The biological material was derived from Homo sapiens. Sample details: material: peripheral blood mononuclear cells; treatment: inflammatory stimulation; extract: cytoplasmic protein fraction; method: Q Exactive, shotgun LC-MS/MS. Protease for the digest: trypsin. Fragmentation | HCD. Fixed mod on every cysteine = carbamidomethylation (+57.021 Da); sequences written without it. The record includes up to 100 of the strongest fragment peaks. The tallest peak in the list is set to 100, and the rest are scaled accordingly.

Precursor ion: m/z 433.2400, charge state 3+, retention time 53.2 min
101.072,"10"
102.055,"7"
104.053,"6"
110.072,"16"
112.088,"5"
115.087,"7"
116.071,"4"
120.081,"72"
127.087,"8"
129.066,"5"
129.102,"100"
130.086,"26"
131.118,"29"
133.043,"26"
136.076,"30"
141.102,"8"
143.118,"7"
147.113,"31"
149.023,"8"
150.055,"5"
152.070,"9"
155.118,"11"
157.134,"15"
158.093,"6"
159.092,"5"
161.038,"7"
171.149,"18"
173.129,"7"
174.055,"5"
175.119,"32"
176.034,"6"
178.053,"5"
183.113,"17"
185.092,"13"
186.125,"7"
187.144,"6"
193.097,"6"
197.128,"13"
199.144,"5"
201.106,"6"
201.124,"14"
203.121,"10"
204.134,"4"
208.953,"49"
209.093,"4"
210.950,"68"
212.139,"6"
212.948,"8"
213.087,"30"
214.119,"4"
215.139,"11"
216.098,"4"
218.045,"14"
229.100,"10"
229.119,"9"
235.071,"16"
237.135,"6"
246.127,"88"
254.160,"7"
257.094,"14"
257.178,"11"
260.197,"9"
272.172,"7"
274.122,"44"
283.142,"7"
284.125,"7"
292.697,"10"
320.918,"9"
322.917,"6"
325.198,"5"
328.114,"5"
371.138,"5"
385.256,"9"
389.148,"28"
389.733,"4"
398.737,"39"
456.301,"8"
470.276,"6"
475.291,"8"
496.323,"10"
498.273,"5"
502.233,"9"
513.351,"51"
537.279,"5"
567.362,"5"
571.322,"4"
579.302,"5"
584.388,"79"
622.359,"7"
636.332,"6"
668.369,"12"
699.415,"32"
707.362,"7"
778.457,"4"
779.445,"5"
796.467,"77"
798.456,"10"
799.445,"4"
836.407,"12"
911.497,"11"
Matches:
- ICLDPDAPRIK (90%)
Modified residues: only the fixed ones
Monoisotopic mass: 1296.6860 Da
Mass error: +9.4 ppm
Explained intensity: 46%
Source protein: Platelet basic protein (PPBP, P02775)
Taxon: Homo sapiens
Order not shown by the fragments: I1-C2, P8-R9
Peak identities: y_1 (147.113) | y_2 (260.197) | y_4 (513.351) | y_4++ (257.178) | y_5 (584.388) | y_5++ (292.697) | y_6 (699.415) | y_7 (796.467) | y_7++ (398.737) | y_8 (911.497) | b_2 (274.122) | b_4 (502.233) | y_1-H2O (129.102) | y_1-NH3 (130.086) | y_4-NH3 (496.323) | y_5-NH3 (567.362) | y_7-H2O (778.457) | y_7-NH3 (779.445) | y_7-H2O++ (389.733) | a_2 (246.127) | internal PDA (284.125) | internal APR (325.198) | internal DPD (328.114) | internal CLD (389.148) | internal PDAPR (537.279) | immonium R-NH3 (112.088) | immonium C(cam) (133.043)